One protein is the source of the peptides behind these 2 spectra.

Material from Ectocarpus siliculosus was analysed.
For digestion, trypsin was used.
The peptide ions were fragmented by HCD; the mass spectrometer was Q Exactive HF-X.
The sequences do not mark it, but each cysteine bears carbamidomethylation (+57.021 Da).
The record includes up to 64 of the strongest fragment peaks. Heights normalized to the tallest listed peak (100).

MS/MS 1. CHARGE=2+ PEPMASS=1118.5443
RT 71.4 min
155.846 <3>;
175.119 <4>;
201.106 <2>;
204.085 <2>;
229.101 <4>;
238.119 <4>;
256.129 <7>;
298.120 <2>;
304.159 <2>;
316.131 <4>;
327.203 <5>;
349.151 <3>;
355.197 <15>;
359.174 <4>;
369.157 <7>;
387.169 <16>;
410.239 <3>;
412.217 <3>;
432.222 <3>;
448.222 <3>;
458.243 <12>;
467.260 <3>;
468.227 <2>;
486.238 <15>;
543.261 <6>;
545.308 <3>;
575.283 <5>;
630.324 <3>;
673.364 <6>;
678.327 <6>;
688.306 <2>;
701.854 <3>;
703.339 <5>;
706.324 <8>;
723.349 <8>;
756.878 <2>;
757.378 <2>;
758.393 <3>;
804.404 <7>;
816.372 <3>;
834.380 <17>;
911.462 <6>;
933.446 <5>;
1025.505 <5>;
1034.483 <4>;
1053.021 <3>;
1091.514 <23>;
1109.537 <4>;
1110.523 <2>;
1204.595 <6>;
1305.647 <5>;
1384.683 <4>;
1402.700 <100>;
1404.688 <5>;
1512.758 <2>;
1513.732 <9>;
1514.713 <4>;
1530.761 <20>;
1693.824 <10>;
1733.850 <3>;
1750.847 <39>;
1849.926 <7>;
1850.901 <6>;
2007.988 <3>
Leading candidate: MPSAVGYQPTLGTEMGALQER, confident, 99%
Assignments: y1 +R 175.119, y2 +E 304.159, y3 +Q 432.222, y4 +L 545.308, y6 +GA 673.364, y7 +M 804.404, y8 +E 933.446, y10 +GT 1091.514, y11 +L 1204.595, y12 +T 1305.647, y13 +P 1402.700, y13 2+ 701.854, y14 +Q 1530.761, y15 +Y 1693.824, y16 +G 1750.847, y17 +V 1849.926, y19 +SA 2007.988, y20 2+ +P 1053.021, b2 +MP 229.101, b3 +S 316.131, b4 +A 387.169, b5 +V 486.238, b6 +G 543.261, b7 +Y 706.324, b8 +Q 834.380, y13-H2O 1384.683, y14-H2O 1512.758, y14-NH3 1513.732, y14-H2O 2+ 756.878, b3-H2O 298.120, b4-H2O 369.157, b5-H2O 468.227, b8-H2O 816.372, a2 201.106, a4 359.174, a5 458.243, a7 678.327, precursor-H2O 2+ 1109.537, int. PSA-H2O 238.119, int. PSA 256.129, int. GYQ 349.151, int. PSAV 355.197, int. PSAVG 412.217, int. VGYQ 448.222, int. PSAVGY 575.283, y14-H2O 2+ 13C 757.378

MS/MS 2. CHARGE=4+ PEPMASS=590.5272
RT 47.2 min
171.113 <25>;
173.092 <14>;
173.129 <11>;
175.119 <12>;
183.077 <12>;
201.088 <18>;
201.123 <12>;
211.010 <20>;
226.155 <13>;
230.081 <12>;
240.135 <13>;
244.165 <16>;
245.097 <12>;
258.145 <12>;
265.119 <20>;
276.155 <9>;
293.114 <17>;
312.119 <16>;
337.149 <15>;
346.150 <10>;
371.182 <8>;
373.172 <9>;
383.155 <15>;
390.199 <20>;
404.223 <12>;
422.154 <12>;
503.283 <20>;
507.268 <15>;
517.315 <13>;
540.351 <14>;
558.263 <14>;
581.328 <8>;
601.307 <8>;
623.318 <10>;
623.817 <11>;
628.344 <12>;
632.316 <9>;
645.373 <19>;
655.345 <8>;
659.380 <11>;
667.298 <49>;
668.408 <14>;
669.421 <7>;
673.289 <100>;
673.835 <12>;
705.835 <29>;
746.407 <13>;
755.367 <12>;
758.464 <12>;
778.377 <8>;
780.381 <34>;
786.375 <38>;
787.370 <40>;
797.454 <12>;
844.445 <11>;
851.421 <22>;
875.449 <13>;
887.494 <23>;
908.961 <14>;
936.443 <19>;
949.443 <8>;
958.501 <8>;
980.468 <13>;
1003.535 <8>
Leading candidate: TREGNDLYM[Oxidation]EMKESGVINEK, probable, 85%; alternatively TREGNDLYMEM[Oxidation]KESGVINEK, unlikely, 15%
Assignments for the first candidate: y2 +EK 276.155, y3 +N 390.199, y4 +I 503.283, y6 +GV 659.380, y7 +S 746.407, y8 +E 875.449, y9 +K 1003.535, y11 2+ +EM 632.316, y12 2+ +M[Oxidation] 705.835, y13 2+ +Y 787.370, b5 558.263, b6 +D 673.289, b6 2+ 337.149, b7 +L 786.375, b8 +Y 949.443, y2-H2O 258.145, y3-NH3 373.172, y11-H2O 2+ 623.318, y12-CH4SO 2+ 673.835, y13-CH4SO 2+ 755.367, y11-H2O 2+ 13C 623.817

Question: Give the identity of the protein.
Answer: ATP synthase subunit beta, chloroplastic (atpB, D1J7B4).

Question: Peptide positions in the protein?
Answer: TREGNDLYMEMKESGVINEK (195-214), MPSAVGYQPTLGTEMGALQER (281-301).

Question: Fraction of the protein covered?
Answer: 41 of 481 residues (9%).